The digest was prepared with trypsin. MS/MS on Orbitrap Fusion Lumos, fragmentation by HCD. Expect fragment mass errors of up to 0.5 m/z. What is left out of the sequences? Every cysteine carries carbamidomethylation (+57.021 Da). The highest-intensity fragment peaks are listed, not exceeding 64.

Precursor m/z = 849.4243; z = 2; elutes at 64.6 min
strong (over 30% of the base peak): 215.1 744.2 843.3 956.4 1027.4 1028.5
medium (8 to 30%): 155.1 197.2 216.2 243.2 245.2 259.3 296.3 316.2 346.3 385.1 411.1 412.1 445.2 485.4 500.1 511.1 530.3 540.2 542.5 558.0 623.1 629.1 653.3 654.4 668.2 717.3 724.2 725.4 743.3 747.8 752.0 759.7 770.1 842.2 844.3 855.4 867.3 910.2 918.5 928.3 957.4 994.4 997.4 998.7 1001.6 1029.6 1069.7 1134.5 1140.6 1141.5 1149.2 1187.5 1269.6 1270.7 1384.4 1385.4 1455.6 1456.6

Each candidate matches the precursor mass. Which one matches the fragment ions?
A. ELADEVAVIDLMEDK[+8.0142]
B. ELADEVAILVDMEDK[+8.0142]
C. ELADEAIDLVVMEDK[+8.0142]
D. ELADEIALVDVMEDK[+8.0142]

(D)
Match counts for b and y ions: 9 for A, 10 for B, 11 for C and 15 for D.

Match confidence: 0.99
Annotated peaks: 155.1 -> y1, 629.1 -> y5, 744.2 -> y6, 843.3 -> y7, 956.4 -> y8, 1027.4 -> y9, 1140.6 -> y10, 1269.6 -> y11, 1384.4 -> y12, 1455.6 -> y13, 243.2 -> b2, 558.0 -> b5, 855.4 -> b8, 411.1 -> b4-H2O, 540.2 -> b5-H2O, 653.3 -> b6-H2O, 724.2 -> b7-H2O, 215.1 -> a2, 530.3 -> y4 or a5, 844.3 -> y7 isotope, 1028.5 -> y9 isotope, 1141.5 -> y10 isotope, 1270.7 -> y11 isotope, 1456.6 -> y13 isotope